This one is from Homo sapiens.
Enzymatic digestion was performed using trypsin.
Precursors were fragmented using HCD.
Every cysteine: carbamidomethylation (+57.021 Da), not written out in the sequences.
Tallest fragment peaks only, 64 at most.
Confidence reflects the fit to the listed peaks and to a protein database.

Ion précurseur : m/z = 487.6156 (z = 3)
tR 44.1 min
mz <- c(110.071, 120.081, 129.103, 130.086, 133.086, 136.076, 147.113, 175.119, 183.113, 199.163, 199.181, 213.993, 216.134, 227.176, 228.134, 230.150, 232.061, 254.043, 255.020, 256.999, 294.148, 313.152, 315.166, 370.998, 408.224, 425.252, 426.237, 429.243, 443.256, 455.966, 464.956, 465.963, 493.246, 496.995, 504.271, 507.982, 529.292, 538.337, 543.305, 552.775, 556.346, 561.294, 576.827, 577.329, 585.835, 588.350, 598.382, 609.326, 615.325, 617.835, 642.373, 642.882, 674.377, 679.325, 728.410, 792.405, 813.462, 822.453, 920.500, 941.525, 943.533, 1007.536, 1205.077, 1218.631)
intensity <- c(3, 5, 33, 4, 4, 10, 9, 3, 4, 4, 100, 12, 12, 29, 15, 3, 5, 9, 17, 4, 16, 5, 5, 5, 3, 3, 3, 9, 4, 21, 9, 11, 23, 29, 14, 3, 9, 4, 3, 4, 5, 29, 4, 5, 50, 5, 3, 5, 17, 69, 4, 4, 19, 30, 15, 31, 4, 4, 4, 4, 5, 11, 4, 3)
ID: LILNSKLWAQM[Oxidation]K (0.99)
Molecular formula: C67H113N17O17S; Theoretical neutral mass: 1459.8221 Da; Precursor error: +2.0 ppm; Explained intensity: 71%; Cleavages seen: 10 of 11; Source protein: Ran-binding protein 3-like (RANBP3L, Q86VV4); Protein's organism: Homo sapiens; Neutral mass: 1459.825 Da
Peak annotations: 147.113 [y1]; 294.148 [y2]; 493.246 [y4]; 679.325 [y5]; 792.405 [y6]; 920.500 [y7]; 1007.536 [y8]; 504.271 [y8²⁺]; 561.294 [y9²⁺]; 617.835 [y10²⁺]; 674.377 [y11²⁺]; 227.176 [b2]; 129.103 [y1-H2O]; 130.086 [y1-NH3]; 230.150 [y2-CH4SO]; 429.243 [y4-CH4SO]; 615.325 [y5-CH4SO]; 728.410 [y6-CH4SO]; 943.533 [y8-CH4SO]; 529.292 [y9-CH4SO²⁺]; 552.775 [y9-NH3²⁺]; 585.835 [y10-CH4SO²⁺]; 609.326 [y10-NH3²⁺]; 199.181 [a2]; 216.134 [int SK]; 228.134 [int LN]; 315.166 [int LNS]